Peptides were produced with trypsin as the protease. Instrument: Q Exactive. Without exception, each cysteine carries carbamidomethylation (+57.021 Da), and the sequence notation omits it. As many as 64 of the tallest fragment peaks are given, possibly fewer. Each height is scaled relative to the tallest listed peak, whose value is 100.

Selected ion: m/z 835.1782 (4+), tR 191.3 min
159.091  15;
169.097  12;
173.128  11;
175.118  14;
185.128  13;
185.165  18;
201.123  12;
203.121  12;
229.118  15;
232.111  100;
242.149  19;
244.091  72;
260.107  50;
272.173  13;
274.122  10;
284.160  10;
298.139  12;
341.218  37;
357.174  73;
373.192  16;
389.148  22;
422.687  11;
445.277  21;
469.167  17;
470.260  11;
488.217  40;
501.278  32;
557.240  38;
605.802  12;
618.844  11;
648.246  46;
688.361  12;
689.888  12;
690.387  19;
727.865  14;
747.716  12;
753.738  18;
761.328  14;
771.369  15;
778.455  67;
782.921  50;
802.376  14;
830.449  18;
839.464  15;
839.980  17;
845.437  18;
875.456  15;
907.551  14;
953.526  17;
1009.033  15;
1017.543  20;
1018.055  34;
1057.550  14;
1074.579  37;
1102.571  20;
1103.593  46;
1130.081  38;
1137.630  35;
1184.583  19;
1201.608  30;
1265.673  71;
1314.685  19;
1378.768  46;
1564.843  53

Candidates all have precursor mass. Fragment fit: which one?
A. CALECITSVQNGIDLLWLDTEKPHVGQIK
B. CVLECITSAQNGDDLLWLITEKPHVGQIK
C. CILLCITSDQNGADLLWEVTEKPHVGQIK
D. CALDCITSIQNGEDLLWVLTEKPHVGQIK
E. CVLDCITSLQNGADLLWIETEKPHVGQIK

CVLDCITSLQNGADLLWIETEKPHVGQIK, labeled E. Matched b and y ions: 2 for A, 4 for B, 3 for C, 2 for D and 16 for E.

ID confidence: very high, 99%
Peak annotations: {"y4": 445.277, "y7": 778.455, "y11": 1265.673, "y12": 1378.768, "y12(2+)": 689.888, "y13": 1564.843, "y13(2+)": 782.921, "y14(2+)": 839.464, "y16(2+)": 953.526, "y18(2+)": 1017.543, "y19(2+)": 1074.579, "b2": 260.107, "b3": 373.192, "b4": 488.217, "b5": 648.246, "b6": 761.328, "y18-17(2+)": 1009.033, "y20-17(2+)": 1130.081, "a2": 232.111, "internal-SL-28": 173.128, "internal-SL": 201.123, "internal-LD": 229.118, "internal-LQ": 242.149, "internal-CI": 274.122, "internal-LDC": 389.148, "imm. W": 159.091, "y12(2+) isotope": 690.387}
Probable second peptide in the scan: DQLIQDIAEAIDAQK (2+), giving b2 244.091, b3 357.174, b4 470.260, y8 845.437, y11 1201.608, y12 1314.685